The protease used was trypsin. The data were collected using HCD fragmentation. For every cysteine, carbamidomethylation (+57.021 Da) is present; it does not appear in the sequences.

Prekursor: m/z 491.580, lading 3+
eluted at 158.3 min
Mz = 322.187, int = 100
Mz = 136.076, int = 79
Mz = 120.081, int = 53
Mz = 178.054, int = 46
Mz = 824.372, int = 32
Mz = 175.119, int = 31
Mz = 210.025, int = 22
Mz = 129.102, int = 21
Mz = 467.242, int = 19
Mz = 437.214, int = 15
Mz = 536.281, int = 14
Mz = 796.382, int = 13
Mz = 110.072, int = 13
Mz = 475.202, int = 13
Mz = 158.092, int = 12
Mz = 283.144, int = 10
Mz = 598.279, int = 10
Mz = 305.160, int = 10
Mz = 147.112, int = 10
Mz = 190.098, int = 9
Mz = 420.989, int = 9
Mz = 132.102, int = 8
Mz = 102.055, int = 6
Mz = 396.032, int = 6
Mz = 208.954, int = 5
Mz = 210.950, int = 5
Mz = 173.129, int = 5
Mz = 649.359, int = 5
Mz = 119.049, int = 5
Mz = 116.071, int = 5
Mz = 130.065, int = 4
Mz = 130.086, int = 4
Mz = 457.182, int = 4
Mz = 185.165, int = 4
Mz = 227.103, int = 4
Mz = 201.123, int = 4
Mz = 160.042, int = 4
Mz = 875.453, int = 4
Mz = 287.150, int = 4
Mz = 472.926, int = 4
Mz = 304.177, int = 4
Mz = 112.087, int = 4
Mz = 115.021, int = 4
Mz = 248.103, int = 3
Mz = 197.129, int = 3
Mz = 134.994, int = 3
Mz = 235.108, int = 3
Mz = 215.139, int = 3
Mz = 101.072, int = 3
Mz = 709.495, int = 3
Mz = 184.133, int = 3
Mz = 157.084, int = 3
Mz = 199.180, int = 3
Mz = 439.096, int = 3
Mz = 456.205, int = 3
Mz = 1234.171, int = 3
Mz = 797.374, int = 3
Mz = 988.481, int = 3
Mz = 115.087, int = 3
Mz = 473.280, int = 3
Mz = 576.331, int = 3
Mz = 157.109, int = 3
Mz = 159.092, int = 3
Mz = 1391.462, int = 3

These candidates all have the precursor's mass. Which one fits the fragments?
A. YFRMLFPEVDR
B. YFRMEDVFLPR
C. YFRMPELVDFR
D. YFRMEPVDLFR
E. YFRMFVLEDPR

Option C.

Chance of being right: 90%
What each peak is:
m/z 102.055: immonium E
m/z 112.087: immonium R-NH3
m/z 120.081: immonium F
m/z 136.076: immonium Y
m/z 157.109: y1-H2O
m/z 158.092: y1-NH3
m/z 175.119: y1
m/z 227.103: internal-PE
m/z 283.144: a2
m/z 304.177: y2-H2O
m/z 305.160: y2-NH3
m/z 322.187: y2
m/z 437.214: y3
m/z 467.242: b3
m/z 536.281: y4
m/z 598.279: b4
m/z 649.359: y5
m/z 796.382: a6
m/z 824.372: b6
m/z 875.453: y7
m/z 988.481: y8-H2O